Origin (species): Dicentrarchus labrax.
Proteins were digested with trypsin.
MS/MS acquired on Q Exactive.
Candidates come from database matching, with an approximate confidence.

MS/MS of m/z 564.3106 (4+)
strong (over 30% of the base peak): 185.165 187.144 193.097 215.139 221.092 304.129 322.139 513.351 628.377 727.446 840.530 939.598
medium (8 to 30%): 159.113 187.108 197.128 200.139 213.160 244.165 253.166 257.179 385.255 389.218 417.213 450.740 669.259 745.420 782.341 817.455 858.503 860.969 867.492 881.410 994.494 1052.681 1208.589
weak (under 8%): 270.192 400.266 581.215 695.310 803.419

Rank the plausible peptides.
GYTLVSGGTDNHLVLVDLRPK [near certain]

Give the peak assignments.
159.113 internal-VS-CO
185.165 internal-LV-CO
187.108 internal-VS
187.144 internal-TL-CO
193.097 a2
197.128 internal-TL-H2O
213.160 internal-LV
215.139 internal-TL
221.092 b2
244.165 y2
257.179 y4^2
270.192 internal-LR
304.129 b3-H2O
322.139 b3
400.266 y3
417.213 b4-H2O
513.351 y4
628.377 y5
727.446 y6
817.455 y15^2
840.530 y7
860.969 y16^2
939.598 y8
1052.681 y9

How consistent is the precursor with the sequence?
From the calculated m/z, 564.3102, an error of +0.7 ppm follows.

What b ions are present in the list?
b2 and b3.

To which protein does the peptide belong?
Serine hydroxymethyltransferase (SHMT2, E6ZF77), residues 378 to 398.

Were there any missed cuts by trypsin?
Missed sites: 0.